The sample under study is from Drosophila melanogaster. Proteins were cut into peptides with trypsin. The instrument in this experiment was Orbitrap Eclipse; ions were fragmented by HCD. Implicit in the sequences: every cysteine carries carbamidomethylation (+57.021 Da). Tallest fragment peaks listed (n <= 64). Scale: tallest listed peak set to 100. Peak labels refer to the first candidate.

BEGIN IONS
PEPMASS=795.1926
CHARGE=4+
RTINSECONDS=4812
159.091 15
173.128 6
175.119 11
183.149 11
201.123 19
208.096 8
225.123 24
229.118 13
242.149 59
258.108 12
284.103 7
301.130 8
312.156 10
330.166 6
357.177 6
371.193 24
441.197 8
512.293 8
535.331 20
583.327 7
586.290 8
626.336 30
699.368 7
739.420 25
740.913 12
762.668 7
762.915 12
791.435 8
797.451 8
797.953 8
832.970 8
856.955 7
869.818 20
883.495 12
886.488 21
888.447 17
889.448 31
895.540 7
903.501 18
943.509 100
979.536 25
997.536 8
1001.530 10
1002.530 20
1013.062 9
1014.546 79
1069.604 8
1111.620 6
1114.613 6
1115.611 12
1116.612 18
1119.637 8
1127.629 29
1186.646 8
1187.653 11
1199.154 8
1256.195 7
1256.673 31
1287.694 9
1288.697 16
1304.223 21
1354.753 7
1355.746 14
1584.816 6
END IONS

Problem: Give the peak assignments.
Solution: y1 +R 175.119 | y4 +SHI 512.293 | y5 +N 626.336 | y6 +I 739.420 | y7 +F 886.488 | y8 +G 943.509 | y9 +A 1014.546 | y10 +I 1127.629 | y11 +E 1256.673 | y12 +V 1355.746 | y14 +ND 1584.816 | y15^2 +K 856.955 | y18^2 +KAI 1013.062 | y19^2 +L 1069.604 | y21^2 +CV 1199.154 | y23^2 +PI 1304.223 | y23^3 869.818 | y24^2 +T 1354.753 | y24^3 903.501 | y26^3 +EV 979.536 | b2 +IQ 242.149 | b3 +E 371.193 | b2-17 225.123 | int VT-28 173.128 | int VT 201.123 | int EV 229.118 | int QE 258.108 | int EVT-18 312.156 | int EVT 330.166 | int QEV 357.177 | int PICVL 583.327

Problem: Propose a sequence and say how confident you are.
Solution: IQEVTPICVLKAIKNDVEIAGFINSHIR (prob. 99%)

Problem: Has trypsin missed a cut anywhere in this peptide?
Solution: Count: 2. Location: after K11 and K14.

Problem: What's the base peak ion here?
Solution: The m/z 943.509 peak is y8, meaning the last 8 residues (GFINSHIR), charge 1+.

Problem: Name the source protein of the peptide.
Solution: Xaa-Pro aminopeptidase ApepP (ApepP, Q9VJG0), residues 301 to 328.

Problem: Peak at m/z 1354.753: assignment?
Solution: The peak at m/z 1354.753 is y24^2: the last 24 residues (TPICVLKAIKNDVEIAGFINSHIR), charge 2+.